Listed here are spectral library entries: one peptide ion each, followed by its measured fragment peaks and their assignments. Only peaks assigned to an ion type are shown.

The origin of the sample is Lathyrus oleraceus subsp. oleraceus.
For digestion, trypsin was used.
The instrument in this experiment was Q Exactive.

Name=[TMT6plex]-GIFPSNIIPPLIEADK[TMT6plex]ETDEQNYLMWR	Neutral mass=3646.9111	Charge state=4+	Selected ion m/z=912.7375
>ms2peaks
120.081 / 154 <imm F>
136.076 / 54 <imm Y>
175.119 / 103 <y(1)>
183.149 / 135 <internal IP-CO>
195.113 / 34 <internal PP>
211.144 / 141 <internal IP>
230.170 / 377 <cleaved tag>
281.125 / 72 <internal PSN-H2O>
287.192 / 75 <b(1)>
299.136 / 91 <internal PSN>
308.196 / 80 <internal IPP>
372.280 / 80 <a(2)>
400.275 / 291 <b(2)>
421.281 / 58 <internal IIPP>
519.349 / 91 <a(3)>
547.344 / 702 <b(3)>
713.418 / 116 <b(5)-H2O>
731.428 / 79 <b(5)>
817.476 / 154 <a(6)>
845.471 / 1000 <b(6)>
921.455 / 117 <y(12)(2+)>
930.560 / 76 <a(7)>
958.556 / 302 <b(7)>
1010.492 / 64 <y(7)>
1071.642 / 86 <b(8)>
1079.009 / 66 <y(15)(2+)>
1139.530 / 140 <y(8)>
2027.972 / 117 <y(14)>
2270.096 / 112 <y(16)>
2383.188 / 81 <y(17)>
2480.245 / 170 <y(18)>
2577.284 / 216 <y(19)>
Confidence: 0.99

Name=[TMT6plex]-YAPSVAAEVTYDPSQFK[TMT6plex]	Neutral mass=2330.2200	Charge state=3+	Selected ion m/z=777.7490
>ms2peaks
115.087 / 31 <internal AA-CO>
120.081 / 33 <imm F>
136.076 / 140 <imm Y>
143.082 / 68 <internal AA>
157.097 / 41 <internal PS-CO>
167.081 / 36 <internal PS-H2O>
183.113 / 52 <internal VT-H2O>
185.092 / 73 <internal PS>
201.087 / 125 <internal AE>
201.123 / 93 <internal VT>
211.108 / 49 <internal EV-H2O>
229.118 / 29 <internal EV>
230.170 / 550 <cleaved tag>
272.124 / 44 <internal AAE>
279.098 / 27 <internal YD>
313.149 / 35 <internal PSQ>
365.238 / 92 <a(1)>
376.275 / 435 <y(1)>
380.144 / 46 <internal TYD>
393.233 / 253 <b(1)>
436.276 / 82 <a(2)>
464.271 / 511 <b(2)>
523.344 / 411 <y(2)>
620.360 / 59 <a(4)>
630.344 / 400 <b(4)-H2O>
634.374 / 93 <y(3)-NH3>
648.355 / 563 <b(4)>
651.402 / 137 <y(3)>
719.429 / 202 <a(5)>
721.415 / 29 <y(4)-NH3>
729.411 / 402 <b(5)-H2O>
738.435 / 203 <y(4)>
747.423 / 966 <b(5)>
790.465 / 46 <a(6)>
817.475 / 34 <y(5)-H2O>
818.461 / 1000 <b(6)>
835.487 / 786 <y(5)>
889.498 / 332 <b(7)>
950.516 / 119 <y(6)>
990.547 / 71 <a(8)>
1018.540 / 280 <b(8)>
1113.577 / 42 <y(7)>
1117.609 / 43 <b(9)>
1200.650 / 49 <b(10)-H2O>
1214.626 / 31 <y(8)>
Confidence: 0.99

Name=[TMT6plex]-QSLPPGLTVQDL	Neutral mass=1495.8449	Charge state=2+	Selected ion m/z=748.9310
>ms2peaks
132.102 / 78 <y(1)>
155.081 / 46 <internal PG>
173.129 / 107 <internal SL-CO>
183.113 / 16 <internal SL-H2O>
201.123 / 53 <internal SL>
216.098 / 16 <internal QD-CO>
228.134 / 47 <internal VQ>
230.170 / 145 <cleaved tag>
244.093 / 102 <internal QD>
247.129 / 26 <y(2)>
252.134 / 88 <internal PPG>
268.166 / 40 <internal PGL>
330.234 / 60 <a(1)>
343.161 / 20 <internal VQD>
357.177 / 126 <y(3)-H2O>
358.228 / 249 <b(1)>
365.218 / 74 <internal LPPG>
369.212 / 16 <internal PGLT>
375.187 / 16 <y(3)>
417.266 / 104 <a(2)>
427.250 / 105 <b(2)-H2O>
445.261 / 696 <b(2)>
466.267 / 59 <internal PPGLT>
530.350 / 343 <a(3)>
540.335 / 191 <b(3)-H2O>
558.345 / 1000 <b(3)>
565.335 / 16 <internal PPGLTV>
655.398 / 128 <b(4)>
809.474 / 269 <b(6)>
894.561 / 43 <a(7)>
922.556 / 119 <b(7)>
939.516 / 21 <y(9)>
1005.594 / 73 <b(8)-H2O>
1023.605 / 49 <b(8)>
Confidence: 0.99

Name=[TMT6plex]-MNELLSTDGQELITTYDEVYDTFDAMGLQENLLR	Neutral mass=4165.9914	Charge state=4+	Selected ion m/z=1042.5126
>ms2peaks
120.081 / 162 <imm F>
136.076 / 250 <imm Y>
175.119 / 266 <y(1)>
186.087 / 61 <internal GQ>
201.123 / 78 <internal LS>
217.082 / 89 <internal TD>
229.118 / 75 <internal EV>
230.171 / 247 <cleaved tag>
243.133 / 66 <internal EL>
244.093 / 87 <internal NE>
245.077 / 123 <internal DE>
258.108 / 68 <internal QE>
279.098 / 173 <internal YD>
288.203 / 130 <y(2)>
301.114 / 116 <internal DGQ>
315.129 / 65 <internal GQE>
344.145 / 66 <internal DEV>
361.209 / 66 <b(1)>
362.135 / 85 <internal TYD-H2O>
380.144 / 131 <internal TYD>
401.288 / 63 <y(3)>
408.141 / 96 <internal YDE>
475.254 / 162 <b(2)>
515.330 / 187 <y(4)>
576.302 / 117 <a(3)>
604.296 / 601 <b(3)>
644.373 / 126 <y(5)>
717.381 / 961 <b(4)>
772.433 / 169 <y(6)>
802.470 / 70 <a(5)>
830.465 / 1000 <b(5)>
899.487 / 100 <b(6)-H2O>
917.492 / 358 <b(6)>
942.539 / 475 <y(8)>
1073.580 / 199 <y(9)>
1133.572 / 147 <b(8)>
1144.613 / 270 <y(10)>
1190.602 / 78 <b(9)>
1259.640 / 138 <y(11)>
1447.695 / 235 <b(11)>
Confidence: 0.90

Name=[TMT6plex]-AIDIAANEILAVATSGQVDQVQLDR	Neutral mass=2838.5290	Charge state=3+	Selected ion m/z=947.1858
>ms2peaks
143.118 / 15 <internal AV-CO>
158.092 / 24 <y(1)-NH3>
171.113 / 21 <internal AV>
175.119 / 176 <y(1)>
186.087 / 77 <internal AN>
200.140 / 16 <internal QV-CO>
216.098 / 17 <internal NE-CO>
226.082 / 46 <internal NE-H2O>
227.175 / 18 <internal IL>
228.135 / 24 <internal QV>
230.170 / 48 <cleaved tag>
242.150 / 16 <internal QL>
244.093 / 153 <internal NE>
257.125 / 20 <internal AAN>
273.119 / 44 <y(2)-NH3>
273.212 / 16 <a(1)>
290.146 / 30 <y(2)>
301.207 / 25 <b(1)>
315.129 / 44 <internal ANE>
339.166 / 20 <internal NEI-H2O>
343.161 / 32 <internal QVD>
357.176 / 19 <internal NEI>
403.230 / 41 <y(3)>
414.292 / 33 <b(2)>
529.319 / 234 <b(3)>
531.290 / 47 <y(4)>
630.356 / 21 <y(5)>
642.402 / 242 <b(4)>
713.439 / 555 <b(5)>
740.406 / 17 <y(6)-H2O>
741.392 / 30 <y(6)-NH3>
756.481 / 15 <a(6)>
758.416 / 155 <y(6)>
784.477 / 506 <b(6)>
870.523 / 30 <a(7)>
873.443 / 105 <y(7)>
898.519 / 243 <b(7)>
972.509 / 44 <y(8)>
999.567 / 46 <a(8)>
1010.537 / 53 <b(8)-NH3>
1027.562 / 1000 <b(8)>
1100.573 / 25 <y(9)>
1140.651 / 192 <b(9)>
1157.594 / 130 <y(10)>
1244.627 / 75 <y(11)>
1253.732 / 29 <b(10)>
1345.673 / 81 <y(12)>
1416.715 / 31 <y(13)>
1515.772 / 20 <y(14)>
Confidence: 0.99

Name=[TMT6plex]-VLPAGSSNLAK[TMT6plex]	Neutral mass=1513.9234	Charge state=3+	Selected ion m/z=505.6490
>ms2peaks
141.102 / 19 <internal PA-CO>
145.061 / 15 <internal GS>
169.097 / 27 <internal PA>
200.139 / 38 <internal NL-CO>
202.082 / 62 <internal SN>
226.119 / 33 <internal PAG>
228.134 / 18 <internal NL>
230.170 / 352 <cleaved tag>
301.243 / 165 <a(1)>
329.238 / 453 <b(1)>
376.275 / 541 <y(1)>
414.328 / 64 <a(2)>
429.302 / 55 <y(2)-H2O>
442.323 / 1000 <b(2)>
447.313 / 810 <y(2)>
539.375 / 236 <b(3)>
542.387 / 40 <y(3)-H2O>
560.397 / 148 <y(3)>
582.418 / 77 <a(4)>
610.412 / 304 <b(4)>
639.440 / 16 <a(5)>
657.413 / 35 <y(4)-NH3>
667.434 / 385 <b(5)>
674.439 / 46 <y(4)>
726.472 / 57 <a(6)>
736.456 / 121 <b(6)-H2O>
744.444 / 28 <y(5)-NH3>
754.466 / 100 <b(6)>
761.478 / 17 <y(5)>
813.503 / 22 <a(7)>
823.487 / 75 <b(7)-H2O>
841.498 / 46 <b(7)>
927.545 / 28 <a(8)>
937.529 / 15 <b(8)-H2O>
955.540 / 83 <b(8)>
Confidence: 0.99